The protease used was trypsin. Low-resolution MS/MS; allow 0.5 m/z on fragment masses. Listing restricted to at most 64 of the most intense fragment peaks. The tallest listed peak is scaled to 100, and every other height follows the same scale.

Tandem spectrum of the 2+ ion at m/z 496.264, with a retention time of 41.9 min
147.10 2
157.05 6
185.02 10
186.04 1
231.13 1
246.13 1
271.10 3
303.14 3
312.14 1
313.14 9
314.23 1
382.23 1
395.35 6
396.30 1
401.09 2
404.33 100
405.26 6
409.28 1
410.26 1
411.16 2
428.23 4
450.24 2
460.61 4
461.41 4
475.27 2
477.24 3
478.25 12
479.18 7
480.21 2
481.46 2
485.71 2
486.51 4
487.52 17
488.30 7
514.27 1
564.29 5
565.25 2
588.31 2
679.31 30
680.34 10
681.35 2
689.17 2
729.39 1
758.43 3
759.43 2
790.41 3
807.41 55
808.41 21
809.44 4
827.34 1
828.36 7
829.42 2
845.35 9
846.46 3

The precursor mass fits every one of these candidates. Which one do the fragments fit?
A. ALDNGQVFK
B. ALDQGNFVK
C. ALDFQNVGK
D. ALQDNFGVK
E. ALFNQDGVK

Answer D: ALQDNFGVK.

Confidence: 99%
Peak annotations: [(147.10, "y1"), (157.05, "a2"), (185.02, "b2"), (246.13, "y2"), (303.14, "y3"), (313.14, "b3"), (404.33, "y7++"), (411.16, "b4-NH3"), (428.23, "b4"), (450.24, "y4"), (487.52, "prec-H2O++"), (564.29, "y5"), (565.25, "y5 iso1"), (679.31, "y6"), (680.34, "y6 iso1"), (790.41, "y7-NH3"), (807.41, "y7"), (808.41, "y7 iso1"), (828.36, "b8-NH3"), (829.42, "b8-NH3 iso1"), (845.35, "b8"), (846.46, "b8 iso1")]